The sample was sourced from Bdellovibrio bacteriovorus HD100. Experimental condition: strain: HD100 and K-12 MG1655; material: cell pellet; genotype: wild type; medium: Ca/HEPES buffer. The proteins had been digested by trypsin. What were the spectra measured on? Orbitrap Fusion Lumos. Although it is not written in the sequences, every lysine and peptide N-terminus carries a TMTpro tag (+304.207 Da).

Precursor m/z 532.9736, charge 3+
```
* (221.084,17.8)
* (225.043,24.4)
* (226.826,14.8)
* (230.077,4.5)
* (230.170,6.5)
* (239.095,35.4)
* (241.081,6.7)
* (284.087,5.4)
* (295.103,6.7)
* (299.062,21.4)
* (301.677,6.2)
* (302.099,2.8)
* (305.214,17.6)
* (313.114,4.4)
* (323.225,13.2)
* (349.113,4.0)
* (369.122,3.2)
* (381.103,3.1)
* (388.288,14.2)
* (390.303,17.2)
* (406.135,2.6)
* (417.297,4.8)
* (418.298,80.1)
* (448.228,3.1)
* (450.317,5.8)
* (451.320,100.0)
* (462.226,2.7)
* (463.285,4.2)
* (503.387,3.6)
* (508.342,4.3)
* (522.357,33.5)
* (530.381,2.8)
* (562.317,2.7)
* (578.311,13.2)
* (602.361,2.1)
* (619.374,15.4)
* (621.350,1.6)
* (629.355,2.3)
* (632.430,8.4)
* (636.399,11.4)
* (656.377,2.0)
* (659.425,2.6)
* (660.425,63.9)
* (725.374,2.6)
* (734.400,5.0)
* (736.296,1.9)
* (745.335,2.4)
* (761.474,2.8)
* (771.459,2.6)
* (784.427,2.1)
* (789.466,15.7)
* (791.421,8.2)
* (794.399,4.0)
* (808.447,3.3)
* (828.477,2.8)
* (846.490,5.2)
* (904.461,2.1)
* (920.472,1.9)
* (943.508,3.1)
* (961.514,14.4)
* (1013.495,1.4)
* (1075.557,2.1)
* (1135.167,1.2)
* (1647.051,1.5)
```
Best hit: LLEEGDNAK
Match probability: 50%
Not ruled out: LIEEGDNAK (50%)
Mass alone cannot separate the I and L versions.
Precursor neutral mass: 1595.899 Da
Ion assignments, taking the likeliest candidate:
ion	m/z
y1	451.320
y2	522.357
y3	636.399
y5	808.447
b1	418.298
b3	660.425
b4	789.466
b5	846.490
b6	961.514
b7	1075.557
y3-NH3	619.374
y4-NH3	734.400
y5-NH3	791.421
y6-NH3	920.472
b4-H2O	771.459
b5-H2O	828.477
b6-H2O	943.508
a1	390.303
a2	503.387
a3	632.430
a4	761.474
int DN	230.077
int EGD-H2O	284.087
int EGD	302.099
whole tag	305.214